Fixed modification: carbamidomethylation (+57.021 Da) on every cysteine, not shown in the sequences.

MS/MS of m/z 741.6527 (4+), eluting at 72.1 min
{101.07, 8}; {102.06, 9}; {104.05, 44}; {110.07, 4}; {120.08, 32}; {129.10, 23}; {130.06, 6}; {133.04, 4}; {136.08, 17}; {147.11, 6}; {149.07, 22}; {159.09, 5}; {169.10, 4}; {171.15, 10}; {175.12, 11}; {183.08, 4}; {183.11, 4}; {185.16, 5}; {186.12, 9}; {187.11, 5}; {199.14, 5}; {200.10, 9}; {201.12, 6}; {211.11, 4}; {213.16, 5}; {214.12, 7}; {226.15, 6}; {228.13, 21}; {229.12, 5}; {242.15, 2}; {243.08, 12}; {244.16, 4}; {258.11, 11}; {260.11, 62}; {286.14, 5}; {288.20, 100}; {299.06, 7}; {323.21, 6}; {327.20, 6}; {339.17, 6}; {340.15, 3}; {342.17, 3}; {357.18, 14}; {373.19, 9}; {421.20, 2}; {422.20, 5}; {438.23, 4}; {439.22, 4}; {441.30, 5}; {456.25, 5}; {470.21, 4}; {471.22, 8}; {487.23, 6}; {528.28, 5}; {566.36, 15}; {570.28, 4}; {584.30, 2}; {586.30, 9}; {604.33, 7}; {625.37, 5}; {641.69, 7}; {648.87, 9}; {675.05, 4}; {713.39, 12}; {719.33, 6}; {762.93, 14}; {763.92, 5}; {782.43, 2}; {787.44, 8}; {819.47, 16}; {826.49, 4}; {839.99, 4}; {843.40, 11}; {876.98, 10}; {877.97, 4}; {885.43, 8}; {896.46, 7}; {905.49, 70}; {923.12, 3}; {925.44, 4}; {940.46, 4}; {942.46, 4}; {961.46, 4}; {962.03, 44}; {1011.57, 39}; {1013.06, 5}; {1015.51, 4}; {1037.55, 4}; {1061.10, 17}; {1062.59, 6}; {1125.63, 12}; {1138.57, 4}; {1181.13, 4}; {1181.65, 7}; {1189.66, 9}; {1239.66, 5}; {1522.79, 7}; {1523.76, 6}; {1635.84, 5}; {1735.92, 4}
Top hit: MQINVQEVVLGDLVEIKGGDRVPADLR, confident, 99%
PTMs: none | Elemental formula: C128H219N37O41S | Intensity explained: 68% | Bonds covered: 18 of 26 | From protein: Sodium/potassium-transporting ATPase subunit alpha-4 (ATP1A4, Q13733) | Position in protein: 186-212 | Precursor neutral mass: 2962.582 Da | Order not shown by the fragments: M1-Q2, I16-K17, G18-D20, R21-D25
Assignments: {"Imm-Q": 101.07, "Imm-E": 102.06, "Imm-M": 104.05, "int(PA)": 169.10, "int(VV-CO)": 171.15, "y1+": 175.12, "int(VL-CO)": 185.16, "int(KG)": 186.12, "int(VV)": 199.14, "int(EV-CO)": 201.12, "int(EV-H2O)": 211.11, "int(VL)": 213.16, "int(NV)": 214.12, "int(IN)": 228.13, "int(EV)": 229.12, "int(QI)": 242.15, "b2-NH3+": 243.08, "int(QE)": 258.11, "b2+": 260.11, "int(LGD)": 286.14, "y2+": 288.20, "int(INV)": 327.20, "int(VQE-H2O)": 339.17, "int(VQE)": 357.18, "b3+": 373.19, "int(VQEV)": 456.25, "b4-NH3+": 470.21, "int(NVQE)": 471.22, "b4+": 487.23, "y10++": 528.28, "b5+": 586.30, "y18+++": 641.69, "y12++": 648.87, "y13++": 713.39, "y14++": 762.93, "y15++": 819.47, "y7+": 826.49, "b7+": 843.40, "y16++": 876.98, "y17++": 905.49, "b8-NH3+": 925.44, "b8+": 942.46, "y18++": 962.03, "y19++": 1011.57, "y10-H2O+": 1037.55, "y20++": 1061.10, "y21++": 1125.63, "y22++": 1189.66, "y16-NH3+": 1735.92}

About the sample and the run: The origin of the sample is Homo sapiens. Sample details: material: ejaculated spermatozoa. Proteins were digested with trypsin. Peptides were fragmented with HCD.